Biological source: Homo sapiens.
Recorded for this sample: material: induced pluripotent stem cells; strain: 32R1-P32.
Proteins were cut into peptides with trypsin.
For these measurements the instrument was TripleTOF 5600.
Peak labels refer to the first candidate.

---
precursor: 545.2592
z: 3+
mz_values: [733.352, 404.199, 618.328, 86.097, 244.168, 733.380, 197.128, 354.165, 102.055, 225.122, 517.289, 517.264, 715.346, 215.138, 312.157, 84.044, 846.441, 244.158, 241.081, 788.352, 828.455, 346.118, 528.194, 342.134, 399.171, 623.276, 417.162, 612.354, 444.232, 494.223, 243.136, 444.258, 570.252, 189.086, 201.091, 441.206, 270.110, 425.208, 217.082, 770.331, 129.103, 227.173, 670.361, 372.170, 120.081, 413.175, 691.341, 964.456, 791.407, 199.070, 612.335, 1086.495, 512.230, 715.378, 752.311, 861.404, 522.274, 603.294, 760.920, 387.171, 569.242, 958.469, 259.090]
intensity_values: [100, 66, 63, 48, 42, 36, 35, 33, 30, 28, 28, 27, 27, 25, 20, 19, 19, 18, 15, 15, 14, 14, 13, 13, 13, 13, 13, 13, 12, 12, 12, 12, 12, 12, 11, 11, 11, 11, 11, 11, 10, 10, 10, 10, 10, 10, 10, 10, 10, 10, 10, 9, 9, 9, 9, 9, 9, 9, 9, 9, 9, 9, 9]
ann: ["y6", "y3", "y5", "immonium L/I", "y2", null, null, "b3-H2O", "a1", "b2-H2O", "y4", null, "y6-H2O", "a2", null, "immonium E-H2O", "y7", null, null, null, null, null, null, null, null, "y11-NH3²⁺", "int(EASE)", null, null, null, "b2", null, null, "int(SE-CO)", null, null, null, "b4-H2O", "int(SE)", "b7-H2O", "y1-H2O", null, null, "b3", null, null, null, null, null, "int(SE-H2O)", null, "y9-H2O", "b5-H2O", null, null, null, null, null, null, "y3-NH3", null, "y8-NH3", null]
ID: ELEASEELDTIC[Carbamidomethyl]PK (near certain, 99%)
Modified residues: carbamidomethylation on C12
Precursor mass error: +0.3 ppm
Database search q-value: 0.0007
Taxon: Homo sapiens
Observed mass: 1632.756 Da
Residues whose order the peaks leave open: E1-L2, A4-E7, P13-K14